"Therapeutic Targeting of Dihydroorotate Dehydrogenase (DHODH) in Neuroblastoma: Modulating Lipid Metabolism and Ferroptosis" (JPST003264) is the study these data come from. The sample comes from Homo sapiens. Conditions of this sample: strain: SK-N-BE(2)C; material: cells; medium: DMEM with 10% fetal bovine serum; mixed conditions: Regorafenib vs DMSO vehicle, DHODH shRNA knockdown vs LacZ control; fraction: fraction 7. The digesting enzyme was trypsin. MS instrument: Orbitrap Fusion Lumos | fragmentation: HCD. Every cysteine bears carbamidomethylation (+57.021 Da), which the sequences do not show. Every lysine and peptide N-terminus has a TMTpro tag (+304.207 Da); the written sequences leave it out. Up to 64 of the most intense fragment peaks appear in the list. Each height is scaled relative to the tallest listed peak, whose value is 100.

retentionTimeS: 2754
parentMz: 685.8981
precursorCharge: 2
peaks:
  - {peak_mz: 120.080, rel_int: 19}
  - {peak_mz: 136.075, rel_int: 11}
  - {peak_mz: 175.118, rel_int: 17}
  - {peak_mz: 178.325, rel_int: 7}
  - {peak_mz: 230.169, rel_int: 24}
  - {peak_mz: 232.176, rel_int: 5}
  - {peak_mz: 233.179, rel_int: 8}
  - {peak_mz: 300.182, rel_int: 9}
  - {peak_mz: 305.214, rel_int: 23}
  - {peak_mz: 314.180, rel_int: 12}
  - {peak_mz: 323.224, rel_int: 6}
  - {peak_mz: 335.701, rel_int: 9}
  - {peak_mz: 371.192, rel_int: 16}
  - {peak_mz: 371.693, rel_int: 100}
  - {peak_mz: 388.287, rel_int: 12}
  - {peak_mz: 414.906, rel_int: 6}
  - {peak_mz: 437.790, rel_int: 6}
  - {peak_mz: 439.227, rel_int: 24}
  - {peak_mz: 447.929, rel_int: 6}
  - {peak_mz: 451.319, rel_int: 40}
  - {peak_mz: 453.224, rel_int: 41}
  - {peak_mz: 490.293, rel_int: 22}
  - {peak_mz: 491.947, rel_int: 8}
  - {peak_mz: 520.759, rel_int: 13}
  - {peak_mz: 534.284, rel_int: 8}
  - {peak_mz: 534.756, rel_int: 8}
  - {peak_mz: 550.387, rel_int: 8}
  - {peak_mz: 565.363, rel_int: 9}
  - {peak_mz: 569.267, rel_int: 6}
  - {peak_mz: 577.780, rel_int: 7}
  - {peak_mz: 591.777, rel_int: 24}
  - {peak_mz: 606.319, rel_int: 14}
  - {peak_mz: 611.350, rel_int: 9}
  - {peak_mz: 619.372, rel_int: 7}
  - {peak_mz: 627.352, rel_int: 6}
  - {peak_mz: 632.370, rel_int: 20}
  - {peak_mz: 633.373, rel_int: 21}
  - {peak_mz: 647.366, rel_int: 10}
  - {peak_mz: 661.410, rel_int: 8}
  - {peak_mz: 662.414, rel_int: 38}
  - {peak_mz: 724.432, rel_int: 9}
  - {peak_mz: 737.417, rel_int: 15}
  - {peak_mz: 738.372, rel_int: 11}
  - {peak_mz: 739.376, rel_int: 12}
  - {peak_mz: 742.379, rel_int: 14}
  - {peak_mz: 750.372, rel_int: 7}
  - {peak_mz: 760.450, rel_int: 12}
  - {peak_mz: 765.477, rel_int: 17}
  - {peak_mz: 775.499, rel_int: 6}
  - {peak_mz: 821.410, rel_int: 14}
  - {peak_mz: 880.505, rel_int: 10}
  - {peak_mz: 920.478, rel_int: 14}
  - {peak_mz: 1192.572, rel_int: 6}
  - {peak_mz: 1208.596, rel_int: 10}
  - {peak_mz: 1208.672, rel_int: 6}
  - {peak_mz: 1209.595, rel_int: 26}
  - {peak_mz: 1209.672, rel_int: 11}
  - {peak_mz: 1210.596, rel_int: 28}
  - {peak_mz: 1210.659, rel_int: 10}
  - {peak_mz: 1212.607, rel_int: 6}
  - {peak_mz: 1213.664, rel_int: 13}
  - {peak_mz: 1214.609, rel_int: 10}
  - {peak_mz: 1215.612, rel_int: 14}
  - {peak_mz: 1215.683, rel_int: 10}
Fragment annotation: y1 +K at 451.319; y2 +V at 550.387; y5 +GSA at 765.477; y6 +D at 880.505; b2 +WD at 606.319; b4 +GS at 750.372; b5 +A at 821.410; b6 +V at 920.478; intact tag at 305.214
Proposed sequence: WDGSAVK
Assignment confidence: strong, 90%
PTMs: only the fixed ones | Molecular formula: C50[13C]14H101N11[15N]4O17 | Monoisotopic mass: 1369.7851 Da | Precursor error: -2.5 ppm | Intensity explained: 16% | Cleavages seen: 5 of 6 | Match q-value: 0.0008 | Protein: Signal peptidase complex subunit 2 (SPCS2, Q15005) | Measured neutral mass: 1369.782 Da